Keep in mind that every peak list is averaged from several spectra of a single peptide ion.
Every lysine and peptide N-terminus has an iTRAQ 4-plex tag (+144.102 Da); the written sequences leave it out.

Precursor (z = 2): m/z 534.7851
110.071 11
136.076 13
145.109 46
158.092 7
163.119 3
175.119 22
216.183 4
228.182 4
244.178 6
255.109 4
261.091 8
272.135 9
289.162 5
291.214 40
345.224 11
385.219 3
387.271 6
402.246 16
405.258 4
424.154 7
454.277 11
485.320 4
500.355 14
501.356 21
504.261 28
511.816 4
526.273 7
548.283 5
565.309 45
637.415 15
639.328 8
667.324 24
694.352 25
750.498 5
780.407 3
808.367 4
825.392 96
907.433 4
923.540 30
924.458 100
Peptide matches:
1) VMEYINR 99%
Elemental formula: C44[13C]3H77N12[15N]O13S | Monoisotopic mass: 1067.5556 Da | Bond coverage: 6 of 6
What each peak is:
110.071 11 ?
136.076 13 immonium Y
145.109 46 tag ion
158.092 7 y1-NH3
163.119 3 ?
175.119 22 y1
216.183 4 a1
228.182 4 ?
244.178 6 b1
255.109 4 ?
261.091 8 ME internal
272.135 9 y2-NH3
289.162 5 y2
291.214 40 ?
345.224 11 ?
385.219 3 y3-NH3
387.271 6 ?
402.246 16 y3
405.258 4 ?
424.154 7 MEY internal
454.277 11 ?
485.320 4 ?
500.355 14 ?
501.356 21 ?
504.261 28 b3
511.816 4 ?
526.273 7 parent-NH3++
548.283 5 y4-NH3
565.309 45 y4
637.415 15 ?
639.328 8 a4
667.324 24 b4
694.352 25 y5
750.498 5 ?
780.407 3 b5
808.367 4 y6-NH3
825.392 96 y6
907.433 4 ?
923.540 30 ?
924.458 100 ?

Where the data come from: The specimen is from Plasmodium falciparum. Fragmentation used: HCD.